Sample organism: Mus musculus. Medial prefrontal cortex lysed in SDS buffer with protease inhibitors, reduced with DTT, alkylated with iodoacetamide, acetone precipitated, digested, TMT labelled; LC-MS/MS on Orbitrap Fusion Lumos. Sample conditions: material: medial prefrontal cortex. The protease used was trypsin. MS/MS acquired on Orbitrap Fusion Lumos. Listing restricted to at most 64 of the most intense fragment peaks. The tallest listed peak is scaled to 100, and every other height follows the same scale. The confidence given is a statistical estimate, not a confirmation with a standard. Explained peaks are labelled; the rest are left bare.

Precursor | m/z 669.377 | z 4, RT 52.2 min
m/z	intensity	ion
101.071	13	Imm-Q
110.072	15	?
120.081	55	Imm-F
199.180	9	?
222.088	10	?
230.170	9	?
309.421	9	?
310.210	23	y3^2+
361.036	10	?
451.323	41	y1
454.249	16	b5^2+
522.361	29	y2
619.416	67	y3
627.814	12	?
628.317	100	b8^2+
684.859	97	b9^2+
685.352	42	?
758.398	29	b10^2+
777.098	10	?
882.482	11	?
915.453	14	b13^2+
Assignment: (tmtpro)-RTETDFSNLFAQDLLPAK(tmtpro) - very likely
Calculated monoisotopic mass: 2673.4623 Da
Explained intensity: 78%
Protein match: Glutamate decarboxylase 1 (Gad1, P48318)
Location: 89-106
Organism: Mus musculus
Neutral mass: 2673.479 Da
Stretches of unproven order: R1-D5, F6-N8, A11-D13